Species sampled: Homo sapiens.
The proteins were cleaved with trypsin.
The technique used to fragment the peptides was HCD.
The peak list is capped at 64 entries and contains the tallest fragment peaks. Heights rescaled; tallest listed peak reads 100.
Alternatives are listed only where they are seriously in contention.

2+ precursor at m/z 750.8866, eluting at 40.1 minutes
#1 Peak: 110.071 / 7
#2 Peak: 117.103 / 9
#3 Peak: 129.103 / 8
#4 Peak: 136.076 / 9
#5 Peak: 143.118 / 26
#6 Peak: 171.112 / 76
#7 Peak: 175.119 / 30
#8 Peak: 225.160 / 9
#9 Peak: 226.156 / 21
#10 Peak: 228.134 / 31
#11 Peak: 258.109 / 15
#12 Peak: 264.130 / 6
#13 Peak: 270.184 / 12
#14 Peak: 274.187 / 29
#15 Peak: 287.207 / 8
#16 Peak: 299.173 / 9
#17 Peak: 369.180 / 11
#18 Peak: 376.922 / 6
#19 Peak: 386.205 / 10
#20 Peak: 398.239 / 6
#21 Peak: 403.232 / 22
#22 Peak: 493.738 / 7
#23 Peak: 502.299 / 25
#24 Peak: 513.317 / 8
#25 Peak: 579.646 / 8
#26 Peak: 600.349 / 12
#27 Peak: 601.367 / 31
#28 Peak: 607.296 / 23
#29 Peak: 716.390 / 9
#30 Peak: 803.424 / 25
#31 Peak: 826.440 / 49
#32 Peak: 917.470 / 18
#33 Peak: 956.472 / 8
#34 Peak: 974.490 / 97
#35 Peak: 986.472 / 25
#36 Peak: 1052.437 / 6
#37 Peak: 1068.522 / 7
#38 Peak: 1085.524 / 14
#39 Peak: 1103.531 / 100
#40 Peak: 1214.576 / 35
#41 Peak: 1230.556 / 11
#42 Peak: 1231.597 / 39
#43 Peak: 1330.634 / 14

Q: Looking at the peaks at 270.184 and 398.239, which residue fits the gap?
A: For a gap of 128.055, the match is glutamine (Q), with residue mass 128.059.

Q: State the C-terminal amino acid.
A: R, that is, arginine.

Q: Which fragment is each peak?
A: y1+ +R at 175.119, y2+ +V at 274.187, y3+ +E at 403.232, y4+ +V at 502.299, y5+ +V at 601.367, y6+ +D at 716.390, y7+ +S at 803.424, y8+ +N at 917.470, y9+ +G at 974.490, y10+ +E at 1103.531, y11+ +Q at 1231.597, b2+ +VA at 171.112, b3+ +V at 270.184, b4+ +Q at 398.239, y3-NH3+ at 386.205, y9-H2O+ at 956.472, y10-H2O+ at 1085.524, y11-NH3+ at 1214.576, y11-H2O++ at 607.296, a2+ at 143.118, int. VQ at 228.134, int. QE at 258.109, int. AVQ at 299.173

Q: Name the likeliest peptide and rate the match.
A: {"VAVQEGNSDVVEVR": "almost certain"}